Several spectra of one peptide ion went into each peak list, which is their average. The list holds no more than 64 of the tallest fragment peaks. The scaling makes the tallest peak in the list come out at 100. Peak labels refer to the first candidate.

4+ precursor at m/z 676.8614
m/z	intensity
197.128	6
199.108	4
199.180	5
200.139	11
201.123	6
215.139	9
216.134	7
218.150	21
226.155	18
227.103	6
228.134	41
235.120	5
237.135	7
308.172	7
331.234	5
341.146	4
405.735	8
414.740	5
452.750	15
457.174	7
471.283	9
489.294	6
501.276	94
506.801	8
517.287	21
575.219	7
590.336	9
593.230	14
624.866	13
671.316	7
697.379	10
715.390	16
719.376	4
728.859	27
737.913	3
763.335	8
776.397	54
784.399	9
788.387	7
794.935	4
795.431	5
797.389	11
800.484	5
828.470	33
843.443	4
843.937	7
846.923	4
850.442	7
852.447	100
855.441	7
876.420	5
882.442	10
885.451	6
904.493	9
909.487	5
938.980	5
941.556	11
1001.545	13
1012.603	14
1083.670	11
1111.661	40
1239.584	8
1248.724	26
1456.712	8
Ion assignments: y2 (218.15) | y3 (331.23) | y6 (590.34) | y7 (719.38) | y8 (776.40) | y9 (904.49) | y9(2+) (452.75) | y10 (1001.55) | y10(2+) (501.28) | y14 (1456.71) | y14(2+) (728.86) | y15(2+) (797.39) | y16(2+) (846.92) | y17(2+) (882.44) | y18(2+) (938.98) | b5 (517.29) | b7 (715.39) | b8 (828.47) | b8(2+) (414.74) | b9 (941.56) | b9(2+) (471.28) | b10 (1012.60) | b10(2+) (506.80) | b11 (1111.66) | b12 (1248.72) | b12(2+) (624.87) | b14(2+) (737.91) | b15(2+) (794.94) | b16(2+) (852.45) | y2-H2O (200.14) | y2-NH3 (201.12) | y15-H2O(2+) (788.39) | b7-H2O (697.38) | b8-H2O(2+) (405.74) | b16-H2O(2+) (843.44) | b16-NH3(2+) (843.94) | a5 (489.29) | a8 (800.48) | a11 (1083.67) | VP internal (197.13) | PT internal (199.11) | TL internal (215.14) | PK internal (226.16) | PE internal (227.10) | HP internal (235.12) | VH internal (237.14) | AVH internal (308.17) | PEN internal (341.15) | b15(2+) isotope (795.43)
Leading candidate: RGFGVPTLIAVHPENDPKGEGMAIAK, almost certain
PTMs: none
Elemental formula: C120H194N34O35S
Monoisotopic mass: 2703.4167 Da
Intensity explained: 84%
Cleavages seen: 16 of 25

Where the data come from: Organism: Escherichia coli. Dissociation method: HCD.